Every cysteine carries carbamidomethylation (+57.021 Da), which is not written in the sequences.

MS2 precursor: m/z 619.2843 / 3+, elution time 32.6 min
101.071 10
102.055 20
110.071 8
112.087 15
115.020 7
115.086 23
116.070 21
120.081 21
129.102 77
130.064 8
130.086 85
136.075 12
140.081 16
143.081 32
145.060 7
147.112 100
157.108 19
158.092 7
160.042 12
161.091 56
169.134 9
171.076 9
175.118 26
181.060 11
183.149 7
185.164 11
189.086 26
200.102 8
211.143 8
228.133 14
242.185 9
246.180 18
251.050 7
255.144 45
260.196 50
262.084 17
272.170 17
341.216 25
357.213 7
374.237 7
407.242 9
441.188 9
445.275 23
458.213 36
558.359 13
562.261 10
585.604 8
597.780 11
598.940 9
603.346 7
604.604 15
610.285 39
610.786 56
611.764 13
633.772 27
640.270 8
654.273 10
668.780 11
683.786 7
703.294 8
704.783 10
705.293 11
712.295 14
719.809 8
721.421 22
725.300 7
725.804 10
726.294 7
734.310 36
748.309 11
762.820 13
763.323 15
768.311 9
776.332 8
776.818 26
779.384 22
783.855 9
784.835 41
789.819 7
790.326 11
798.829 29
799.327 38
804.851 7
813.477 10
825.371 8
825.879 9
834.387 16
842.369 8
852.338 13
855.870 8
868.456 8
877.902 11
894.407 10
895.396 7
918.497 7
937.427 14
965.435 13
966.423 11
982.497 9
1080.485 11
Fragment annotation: y1 +K = 147.112 | y2 +L = 260.196 | y14^2 = 783.855 | y15^2 +T = 834.387 | y16^2 +S = 877.902 | y16^3 = 585.604 | b2 +TS = 189.086 | b12^2 = 633.772 | b14^2 +SN = 734.310 | b15^2 +E = 798.829 | y1-H2O = 129.102 | y1-NH3 = 130.086 | y2-H2O = 242.185 | y8-H2O^2 = 441.188 | y15-H2O^2 = 825.371 | y15-NH3^2 = 825.879 | b2-H2O = 171.076 | b13-NH3^2 = 668.780 | b14-H2O^2 = 725.300 | b14-NH3^2 = 725.804 | b15-H2O^2 = 789.819 | b15-NH3^2 = 790.326 | a2 = 161.091 | imm(E) = 102.055 | imm(H) = 110.071 | imm(F) = 120.081 | b15^2 13C = 799.327
Top candidate: TSTGNFLHVGVDSNELK with a calcium ion in place of two protons (+37.947 Da) (unlocalised)
Certainty: fairly confident, 90%
Not ruled out: none
Neutral mass: 1854.831 Da

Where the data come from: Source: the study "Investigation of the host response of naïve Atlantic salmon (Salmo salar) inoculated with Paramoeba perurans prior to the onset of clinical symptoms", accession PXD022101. Sample species: Salmo salar. Serum diluted in Tris/SDS buffer, reduced with DTT, FASP clean-up, iodoacetamide alkylation, trypsin digestion, C18 StageTip desalting; 60 min C18 nanoLC gradient, Q Exactive data-dependent top-12 HCD, label-free. Experimental condition: material: blood serum. Peptides were produced with trypsin as the protease. MS instrument: Q Exactive | fragmentation: HCD.